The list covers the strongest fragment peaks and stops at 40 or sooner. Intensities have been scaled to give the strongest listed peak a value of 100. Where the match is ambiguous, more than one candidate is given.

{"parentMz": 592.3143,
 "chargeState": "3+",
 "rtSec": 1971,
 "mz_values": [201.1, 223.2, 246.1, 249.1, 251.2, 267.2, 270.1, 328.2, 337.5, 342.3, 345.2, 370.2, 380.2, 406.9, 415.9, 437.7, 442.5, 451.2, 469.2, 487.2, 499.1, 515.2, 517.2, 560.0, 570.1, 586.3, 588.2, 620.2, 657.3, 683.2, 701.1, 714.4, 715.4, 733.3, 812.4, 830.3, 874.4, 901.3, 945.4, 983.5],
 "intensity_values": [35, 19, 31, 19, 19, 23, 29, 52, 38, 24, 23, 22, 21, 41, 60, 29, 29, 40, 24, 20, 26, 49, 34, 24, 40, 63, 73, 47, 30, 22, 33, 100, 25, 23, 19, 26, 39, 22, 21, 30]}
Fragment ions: 246.1 -> y2, 345.2 -> y3, 515.2 -> y5, 586.3 -> y6, 657.3 -> y7, 714.4 -> y8, 874.4 -> y9, 437.7 -> y9(2+), 945.4 -> y10, 267.2 -> b2, 380.2 -> b3, 517.2 -> b4, 588.2 -> b5, 830.3 -> b7, 415.9 -> b7(2+), 901.3 -> b8, 451.2 -> b8(2+), 560.0 -> b10(2+), 499.1 -> b4-H2O, 570.1 -> b5-H2O, 683.2 -> b6-H2O, 812.4 -> b7-H2O, 715.4 -> y8 iso1
Possible identities:
  EHIHAIEAC(+57.02)GAAGLVVK | 0.99
Modified residues: carbamidomethylation on C9
Monoisotopic mass: 1773.9196 Da
Precursor error: +0.8 ppm
Bond coverage: 12 of 16
From protein: Pyridoxal 5'-phosphate synthase subunit PdxT (pdxT, P37528)
Location: 15-31
Organism: Bacillus subtilis

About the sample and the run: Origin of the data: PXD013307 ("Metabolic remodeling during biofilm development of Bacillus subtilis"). Sample from Bacillus subtilis subsp. subtilis NCIB 3610 = ATCC 6051 = DSM 10. Proteins were subjected to digestion with trypsin. The fragmentation method was HCD. Low-resolution MS/MS; allow 0.5 m/z on fragment masses.